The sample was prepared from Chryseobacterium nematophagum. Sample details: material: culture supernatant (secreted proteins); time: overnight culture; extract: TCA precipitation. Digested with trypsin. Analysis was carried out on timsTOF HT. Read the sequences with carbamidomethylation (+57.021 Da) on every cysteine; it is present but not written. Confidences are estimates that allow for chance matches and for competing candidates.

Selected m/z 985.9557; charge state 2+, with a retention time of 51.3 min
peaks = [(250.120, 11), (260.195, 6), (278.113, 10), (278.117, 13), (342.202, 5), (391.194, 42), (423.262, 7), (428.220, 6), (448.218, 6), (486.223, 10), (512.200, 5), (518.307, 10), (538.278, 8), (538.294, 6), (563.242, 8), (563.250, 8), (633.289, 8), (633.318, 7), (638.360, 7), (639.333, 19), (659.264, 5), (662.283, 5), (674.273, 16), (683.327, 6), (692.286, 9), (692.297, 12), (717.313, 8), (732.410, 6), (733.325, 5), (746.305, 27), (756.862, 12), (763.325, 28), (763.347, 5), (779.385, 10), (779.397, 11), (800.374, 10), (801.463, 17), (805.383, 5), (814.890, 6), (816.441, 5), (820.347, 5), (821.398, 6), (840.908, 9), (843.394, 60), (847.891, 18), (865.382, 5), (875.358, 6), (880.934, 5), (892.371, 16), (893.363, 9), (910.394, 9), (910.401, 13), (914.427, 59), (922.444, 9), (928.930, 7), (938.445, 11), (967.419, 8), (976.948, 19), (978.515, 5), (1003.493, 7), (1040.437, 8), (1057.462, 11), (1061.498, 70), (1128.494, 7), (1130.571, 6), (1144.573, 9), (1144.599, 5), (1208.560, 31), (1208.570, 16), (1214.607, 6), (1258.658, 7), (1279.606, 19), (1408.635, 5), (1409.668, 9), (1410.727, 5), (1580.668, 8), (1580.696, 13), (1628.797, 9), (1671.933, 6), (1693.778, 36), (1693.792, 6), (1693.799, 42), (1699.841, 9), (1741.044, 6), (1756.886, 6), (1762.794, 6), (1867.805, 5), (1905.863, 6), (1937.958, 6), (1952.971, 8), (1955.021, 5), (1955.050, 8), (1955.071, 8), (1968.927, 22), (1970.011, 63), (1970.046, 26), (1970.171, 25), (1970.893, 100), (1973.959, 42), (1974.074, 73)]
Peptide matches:
1. NYLGDEAFFAGM[Oxidation]TDYLK, confident
Modified residues: oxidation on M12 | Formula: C90H127N19O29S | Calculated mass: 1969.8768 Da | Intensity explained: 47% | Cleavages seen: 14 of 16 | Order not shown by the fragments: G11-M12, L16-K17
Ions assigned:
mz,ion
1970.893,p
1061.498,y9
843.394,y7
914.427,y8
391.194,b3
1693.778,y15
763.325,b7
746.305,b7-NH3
976.948,p-H2O 2+
1279.606,y11
639.333,y5
674.273,b6-H2O
892.371,b8-H2O
1208.570,y10
1580.696,y14
779.397,y7-CH4SO
1057.462,b9
250.120,a2
278.113,b2
1144.573,y10-CH4SO
893.363,b8-NH3
692.286,b6
910.394,b8
563.250,b5
1040.437,b9-NH3
423.262,y3
1128.494,b10
928.930,y16 2+
538.294,y4
260.195,y2
448.218,b4
1408.635,y12